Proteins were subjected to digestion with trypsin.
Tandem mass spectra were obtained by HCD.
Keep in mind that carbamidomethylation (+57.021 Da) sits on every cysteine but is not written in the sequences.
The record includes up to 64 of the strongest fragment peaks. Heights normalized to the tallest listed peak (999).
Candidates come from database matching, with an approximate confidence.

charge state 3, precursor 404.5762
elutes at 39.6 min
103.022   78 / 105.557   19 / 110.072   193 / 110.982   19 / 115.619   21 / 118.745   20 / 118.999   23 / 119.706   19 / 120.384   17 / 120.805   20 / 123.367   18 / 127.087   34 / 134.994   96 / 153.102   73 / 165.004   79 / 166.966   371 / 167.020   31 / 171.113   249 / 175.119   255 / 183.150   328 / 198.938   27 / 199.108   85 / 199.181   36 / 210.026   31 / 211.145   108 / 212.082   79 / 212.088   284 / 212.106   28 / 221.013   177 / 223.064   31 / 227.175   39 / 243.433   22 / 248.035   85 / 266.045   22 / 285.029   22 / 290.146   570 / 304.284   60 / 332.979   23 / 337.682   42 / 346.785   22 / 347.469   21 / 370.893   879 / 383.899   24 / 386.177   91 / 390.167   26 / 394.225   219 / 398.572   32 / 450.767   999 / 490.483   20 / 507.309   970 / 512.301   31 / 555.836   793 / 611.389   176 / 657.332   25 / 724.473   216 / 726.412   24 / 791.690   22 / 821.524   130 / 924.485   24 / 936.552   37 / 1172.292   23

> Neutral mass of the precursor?
Result 1210.707 Da; calc: (m/z − 1.00728) × 3.

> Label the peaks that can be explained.
171.113 a2 | 175.119 y1 | 183.150 PI-CO internal | 199.108 b2 | 199.181 IL-CO internal | 211.145 PI internal | 227.175 IL internal | 290.146 y2 | 337.682 y5++ | 370.893 y9+++ | 394.225 y6++ | 398.572 precursor-H2O+++ | 450.767 y7++ | 507.309 y8++ | 555.836 y9++ | 657.332 y5-NH3

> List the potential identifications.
{"TPILLIRDN(deam)R": "secure"}